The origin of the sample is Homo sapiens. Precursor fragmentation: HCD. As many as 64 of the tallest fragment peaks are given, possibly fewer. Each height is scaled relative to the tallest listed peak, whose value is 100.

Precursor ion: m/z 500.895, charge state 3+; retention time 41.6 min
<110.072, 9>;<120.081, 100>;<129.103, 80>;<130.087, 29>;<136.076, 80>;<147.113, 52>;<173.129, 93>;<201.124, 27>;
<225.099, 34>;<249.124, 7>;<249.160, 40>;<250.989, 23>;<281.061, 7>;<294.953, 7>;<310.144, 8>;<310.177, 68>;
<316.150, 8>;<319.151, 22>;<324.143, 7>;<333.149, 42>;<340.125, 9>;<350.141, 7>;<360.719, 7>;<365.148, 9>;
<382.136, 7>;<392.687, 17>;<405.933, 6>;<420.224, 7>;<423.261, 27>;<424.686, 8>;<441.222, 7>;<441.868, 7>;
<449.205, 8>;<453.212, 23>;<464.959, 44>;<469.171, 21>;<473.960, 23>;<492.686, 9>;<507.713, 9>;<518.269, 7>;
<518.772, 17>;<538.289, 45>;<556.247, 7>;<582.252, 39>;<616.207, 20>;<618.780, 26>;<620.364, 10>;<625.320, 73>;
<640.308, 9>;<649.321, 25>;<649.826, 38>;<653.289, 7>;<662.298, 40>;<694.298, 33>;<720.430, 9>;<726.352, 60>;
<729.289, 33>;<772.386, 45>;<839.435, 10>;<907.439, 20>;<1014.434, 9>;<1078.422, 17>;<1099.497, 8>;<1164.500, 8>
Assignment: ISHDEM[Oxidation]FSDIYK [0.99]
Chemical formula: C66H97N15O23S
Monoisotopic mass: 1499.6602 Da
Share of listed intensity explained: 62%
Bond coverage: 10 of 11
Protein: Translationally-controlled tumor protein (TPT1, P13693)
Species: Homo sapiens
Neutral mass: 1499.663 Da
Explained peaks:
147.11,y1 +K
310.18,y2 +Y
423.26,y3 +I
538.29,y4 +D
625.32,y5 +S
772.39,y6 +F
694.30,y11++
201.12,b2 +IS
453.21,b4 +HD
582.25,b5 +E
729.29,b6 +M[Oxidation]
365.15,b6++
1078.42,b9 +FSD
129.10,y1-H2O
130.09,y1-NH3
1099.50,y9-CH4SO
662.30,y11-CH4SO++
173.13,a2
225.10,SH internal
316.15,SDI internal
340.13,SHD internal
382.14,HDE internal
469.17,SHDE internal
110.07,Imm-H
120.08,Imm-F
136.08,Imm-Y